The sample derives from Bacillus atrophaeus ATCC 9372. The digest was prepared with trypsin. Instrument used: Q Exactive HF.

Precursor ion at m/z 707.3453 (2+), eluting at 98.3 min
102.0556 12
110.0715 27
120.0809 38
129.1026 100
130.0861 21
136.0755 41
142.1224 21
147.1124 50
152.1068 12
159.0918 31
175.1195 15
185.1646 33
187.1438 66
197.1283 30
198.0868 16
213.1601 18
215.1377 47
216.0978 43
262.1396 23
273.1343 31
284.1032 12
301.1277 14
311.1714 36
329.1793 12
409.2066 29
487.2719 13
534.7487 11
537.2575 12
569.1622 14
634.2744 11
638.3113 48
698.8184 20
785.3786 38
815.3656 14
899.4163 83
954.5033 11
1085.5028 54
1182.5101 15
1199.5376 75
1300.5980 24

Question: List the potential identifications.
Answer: ITNWNFTQFDK - 0.99

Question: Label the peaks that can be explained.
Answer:
120.0809	imm(F)
129.1026	y_1-H2O
130.0861	y_1-NH3
147.1124	y_1
159.0918	imm(W)
187.1438	a_2
197.1283	b_2-H2O
198.0868	internal TN-H2O
215.1377	b_2
216.0978	internal TN
262.1396	y_2
273.1343	internal NW-CO
301.1277	internal NW
311.1714	b_3-H2O
329.1793	b_3
409.2066	y_3
534.7487	y_8-NH3 2+
537.2575	y_4
638.3113	y_5
698.8184	p-NH3 2+
785.3786	y_6
899.4163	y_7
1085.5028	y_8
1182.5101	y_9-NH3
1199.5376	y_9
1300.5980	y_10

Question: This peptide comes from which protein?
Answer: FeS assembly protein SufD (BATR1942_14265, A0ABM5M137), residues 51 to 61.